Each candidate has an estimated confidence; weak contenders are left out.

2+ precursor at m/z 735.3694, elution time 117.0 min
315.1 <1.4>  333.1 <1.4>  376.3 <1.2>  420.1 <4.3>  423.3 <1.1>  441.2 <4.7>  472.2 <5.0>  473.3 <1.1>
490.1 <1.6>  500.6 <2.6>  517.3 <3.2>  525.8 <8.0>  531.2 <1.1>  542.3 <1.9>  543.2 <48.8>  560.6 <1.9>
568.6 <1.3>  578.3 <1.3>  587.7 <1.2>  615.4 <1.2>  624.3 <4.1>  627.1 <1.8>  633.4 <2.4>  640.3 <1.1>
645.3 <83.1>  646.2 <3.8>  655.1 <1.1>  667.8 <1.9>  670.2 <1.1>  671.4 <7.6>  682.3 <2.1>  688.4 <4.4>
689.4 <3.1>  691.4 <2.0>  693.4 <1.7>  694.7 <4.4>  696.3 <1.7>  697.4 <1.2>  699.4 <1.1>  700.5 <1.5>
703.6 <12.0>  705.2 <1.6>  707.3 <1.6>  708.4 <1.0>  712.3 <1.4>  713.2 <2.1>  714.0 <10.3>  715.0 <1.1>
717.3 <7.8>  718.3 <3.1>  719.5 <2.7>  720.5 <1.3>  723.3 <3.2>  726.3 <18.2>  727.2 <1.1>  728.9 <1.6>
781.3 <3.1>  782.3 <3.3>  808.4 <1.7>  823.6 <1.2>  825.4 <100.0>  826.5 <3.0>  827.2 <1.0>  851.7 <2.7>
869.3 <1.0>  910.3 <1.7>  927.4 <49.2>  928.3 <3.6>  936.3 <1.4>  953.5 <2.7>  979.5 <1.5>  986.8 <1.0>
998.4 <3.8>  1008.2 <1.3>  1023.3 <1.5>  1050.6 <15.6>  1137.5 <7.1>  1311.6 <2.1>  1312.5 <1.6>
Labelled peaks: y3 +SQW = 420.1, y6 +PGA = 645.3, y9 +PGQ = 927.4, y10 +A = 998.4, b2 +(+229.16)-NQ = 472.2, b3 +A = 543.2, b6 +PGQ = 825.4, b9 +PGA = 1050.6, b10 +S = 1137.5, p-H2O^2 = 726.3, y6+i = 646.2, b6+i = 826.5, y9+i = 928.3
Proposed sequence: (+229.16)-NQAPGQPGASQW, 99%
Formula: C61[13C]4H97N18[15N]O20; Calculated mass: 1468.7262 Da; Mass error: -1.3 ppm; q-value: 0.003; Source protein: DAZ associated protein 1 (Dazap1, A0A8I6ANV1); Protein positions: 225-236; Precursor neutral mass: 1468.724 Da; Cleavage: one end was not made by the enzyme; Residues whose order the peaks leave open: N1-Q2, P4-Q6, P7-A9, Q11-W12

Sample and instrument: Species sampled: Rattus norvegicus. Conditions of this sample: strain: Han Wistar (RjHan:WI); time: 12 weeks on diet; diet: CDAA and CSAA animals mixed in one TMT plex. Peptides were produced with trypsin as the protease. MS2 spectra: CID, acquired on Orbitrap Fusion Lumos. The fragment scans are low resolution (about ±0.5 m/z).